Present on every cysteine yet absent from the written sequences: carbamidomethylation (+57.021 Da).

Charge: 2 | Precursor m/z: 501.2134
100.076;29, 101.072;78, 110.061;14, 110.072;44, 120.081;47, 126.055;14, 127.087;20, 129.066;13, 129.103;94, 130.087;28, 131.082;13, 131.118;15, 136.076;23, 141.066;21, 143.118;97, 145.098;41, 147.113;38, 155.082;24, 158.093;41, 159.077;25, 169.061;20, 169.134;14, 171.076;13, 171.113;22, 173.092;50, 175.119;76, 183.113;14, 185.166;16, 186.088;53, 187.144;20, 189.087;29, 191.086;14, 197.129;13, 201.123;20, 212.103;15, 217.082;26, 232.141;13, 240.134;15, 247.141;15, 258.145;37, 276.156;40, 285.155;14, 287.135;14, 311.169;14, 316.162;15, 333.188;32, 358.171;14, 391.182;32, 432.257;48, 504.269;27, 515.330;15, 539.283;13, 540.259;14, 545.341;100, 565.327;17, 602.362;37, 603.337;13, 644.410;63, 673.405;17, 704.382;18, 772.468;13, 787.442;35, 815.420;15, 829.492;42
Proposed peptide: M(ox)AQDFSMR [probable]
Modified residues: oxidation on M1
Elemental formula: C40H64N12O14S2
Calculated mass: 1000.4106 Da
Mass error: +1.6 ppm
Share of listed intensity explained: 16%
Bond coverage: 2 of 7
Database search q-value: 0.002
Source protein: DNA gyrase subunit A (gyrA, A0ABR4RD27)
Protein positions: 92-99
Protein's organism: Bordetella bronchiseptica
Precursor neutral mass: 1000.412 Da
Matched peaks:
- 175.119: y1
- 540.259: y4
- 158.093: y1-NH3
- 155.082: b2-CH4SO
- 191.086: a2
- 101.072: imm. Q
- 120.081: imm. F
Probably mixed in: ATGQVLVTGR, charge 2, m/z 501.29; its peaks: b2 173.092, y2 232.141, y3 333.188, b4 358.171, y4 432.257, y5 545.341, y6 644.410, y7 772.468, y8 829.492

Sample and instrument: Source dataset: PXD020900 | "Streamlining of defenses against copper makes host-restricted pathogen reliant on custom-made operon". Sample from Bordetella bronchiseptica. Recorded for this sample: material: cells; medium: Stainer-Scholte medium. The sample was digested using trypsin. For these measurements the instrument was Q Exactive.